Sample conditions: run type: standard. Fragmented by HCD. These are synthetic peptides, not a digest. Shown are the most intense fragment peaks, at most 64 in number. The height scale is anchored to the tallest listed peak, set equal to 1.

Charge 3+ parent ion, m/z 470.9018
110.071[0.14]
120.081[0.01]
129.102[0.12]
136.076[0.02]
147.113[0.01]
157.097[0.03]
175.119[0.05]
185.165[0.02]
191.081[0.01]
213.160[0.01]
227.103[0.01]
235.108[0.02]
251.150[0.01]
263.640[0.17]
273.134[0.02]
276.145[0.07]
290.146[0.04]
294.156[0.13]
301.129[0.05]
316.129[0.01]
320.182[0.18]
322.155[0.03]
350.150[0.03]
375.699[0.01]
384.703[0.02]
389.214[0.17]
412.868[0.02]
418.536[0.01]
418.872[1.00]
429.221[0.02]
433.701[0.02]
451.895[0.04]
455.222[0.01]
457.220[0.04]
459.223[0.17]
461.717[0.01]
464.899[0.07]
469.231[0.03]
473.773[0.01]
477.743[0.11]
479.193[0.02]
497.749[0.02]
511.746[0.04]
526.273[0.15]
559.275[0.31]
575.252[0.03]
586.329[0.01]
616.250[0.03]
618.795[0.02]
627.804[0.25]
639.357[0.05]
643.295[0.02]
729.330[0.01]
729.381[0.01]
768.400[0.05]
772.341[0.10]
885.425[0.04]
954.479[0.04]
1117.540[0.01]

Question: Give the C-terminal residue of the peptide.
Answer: Arginine, symbol R.

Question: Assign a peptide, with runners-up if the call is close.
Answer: GVHYWELHVDR
Est. probability: 99%

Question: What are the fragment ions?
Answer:
immonium H	110.071
a2	129.102
immonium Y	136.076
b2	157.097
y1	175.119
int. LH	251.150
y4^2+	263.640
int. HY-CO	273.134
b3-H2O	276.145
y2	290.146
b3	294.156
int. HY	301.129
int. WE	316.129
y5^2+	320.182
b5^2+	322.155
int. YW	350.150
y6-H2O^2+	375.699
y6^2+	384.703
y3	389.214
y9^3+	418.872
a4	429.221
y10^3+	451.895
b4	457.220
precursor-H2O^3+	464.899
y7-NH3^2+	469.231
y7^2+	477.743
int. YWE	479.193
b8^2+	511.746
y4	526.273
y8^2+	559.275
int. HYWE	616.250
b10^2+	618.795
y9^2+	627.804
y5	639.357
b5	643.295
y6	768.400
b6	772.341
b7	885.425
y7	954.479
y8	1117.540